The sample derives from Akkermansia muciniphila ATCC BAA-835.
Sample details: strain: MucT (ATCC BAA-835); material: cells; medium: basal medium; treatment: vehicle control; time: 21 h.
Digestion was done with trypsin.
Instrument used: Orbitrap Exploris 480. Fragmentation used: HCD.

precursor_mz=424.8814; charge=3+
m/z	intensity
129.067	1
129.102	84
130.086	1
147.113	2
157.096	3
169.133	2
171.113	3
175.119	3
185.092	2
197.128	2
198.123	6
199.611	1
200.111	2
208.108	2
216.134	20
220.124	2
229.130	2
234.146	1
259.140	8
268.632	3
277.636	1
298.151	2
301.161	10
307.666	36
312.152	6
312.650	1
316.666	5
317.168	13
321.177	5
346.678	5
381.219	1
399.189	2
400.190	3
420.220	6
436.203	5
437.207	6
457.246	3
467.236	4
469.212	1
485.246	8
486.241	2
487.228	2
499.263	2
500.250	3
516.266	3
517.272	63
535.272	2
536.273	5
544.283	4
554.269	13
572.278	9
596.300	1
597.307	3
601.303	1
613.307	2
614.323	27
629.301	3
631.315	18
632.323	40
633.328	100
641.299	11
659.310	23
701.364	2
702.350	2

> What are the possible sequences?
RSGPSSSPPSSAR (almost certain)

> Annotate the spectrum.
517.272 y5 | 307.666 y6^2 | 614.323 y6 | 659.310 b7 | 631.315 a7 | 554.269 b6-H2O | 641.299 b7-H2O | 301.161 b3 | 572.278 b6 | 485.246 b5 | 259.140 y5^2 | 420.220 y4 | 544.283 a6 | 467.236 b5-H2O | 500.250 y5-NH3 | 175.119 y1 | 499.263 y5-H2O | 229.130 y2-NH3 | 701.364 y7 | 277.636 b6-H2O^2 | 199.611 b4^2

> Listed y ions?
y1, y4, y5, y6 and y7.

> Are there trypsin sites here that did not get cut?
After R1; 1 in total.